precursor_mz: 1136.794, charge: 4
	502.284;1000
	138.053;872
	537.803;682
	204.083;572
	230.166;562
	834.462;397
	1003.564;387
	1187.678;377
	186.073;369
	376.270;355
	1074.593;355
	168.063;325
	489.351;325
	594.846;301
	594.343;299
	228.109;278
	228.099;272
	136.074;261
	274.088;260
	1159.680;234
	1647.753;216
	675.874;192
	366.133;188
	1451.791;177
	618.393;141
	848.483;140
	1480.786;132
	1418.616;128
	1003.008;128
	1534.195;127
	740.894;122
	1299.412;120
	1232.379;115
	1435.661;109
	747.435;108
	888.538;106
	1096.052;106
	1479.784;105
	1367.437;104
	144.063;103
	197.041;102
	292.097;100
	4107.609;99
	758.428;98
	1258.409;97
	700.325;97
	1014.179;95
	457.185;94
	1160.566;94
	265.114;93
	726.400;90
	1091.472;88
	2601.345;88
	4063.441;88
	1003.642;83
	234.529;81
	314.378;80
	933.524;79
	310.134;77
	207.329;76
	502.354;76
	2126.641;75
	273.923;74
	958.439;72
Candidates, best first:
#1 (+229.16)-RFEIIN(+0.98)AIYEPTEEEC(+57.02)EWK(+229.16)PDEEDEVSEELK(+229.16) | firm
From protein: Nucleosome assembly protein 1-like 1 (Nap1l1, P28656)
Position in protein: 117-147
Taxon: Mus musculus
Residues whose order the peaks leave open: R1-I5, P11-C16, P20-E25
Fragment ions: {"136.074": "imm. Y", "230.166": "intact tag", "376.270": "y1", "457.185": "internal EPTE", "489.351": "y2", "502.284": "b6(2+)", "537.803": "b7(2+)", "594.343": "b8(2+)", "594.846": "b8(2+) iso1", "618.393": "y3", "675.874": "b9(2+)", "747.435": "y4", "758.428": "b4-NH3", "834.462": "y5", "888.538": "b5", "933.524": "y6", "1003.008": "y13(2+)", "1003.564": "b6", "1074.593": "b7", "1096.052": "y14(2+)", "1159.680": "a8", "1160.566": "y15(2+)", "1187.678": "b8", "1451.791": "a10", "1479.784": "b10", "1480.786": "b10 iso1", "1647.753": "y12"}

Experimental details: The sample derives from Mus musculus. The study tests whether sitagliptin, an antidiabetic drug, reduces L-dopa-induced dyskinesia in a mouse model of Parkinson's disease made by unilateral 6-OHDA lesion. Lesioned mice received L-dopa with vehicle or with sitagliptin for 11 days, and striatal proteomes were compared by TMT 11-plex labelling with high-pH fractionation. Sample details: run type: fraction series; material: striatum; mixed conditions: vehicle + L-dopa and sitagliptin + L-dopa; fraction: fraction 03. Cleaved with trypsin. Fragmentation by HCD; spectra measured on Orbitrap Exploris 240.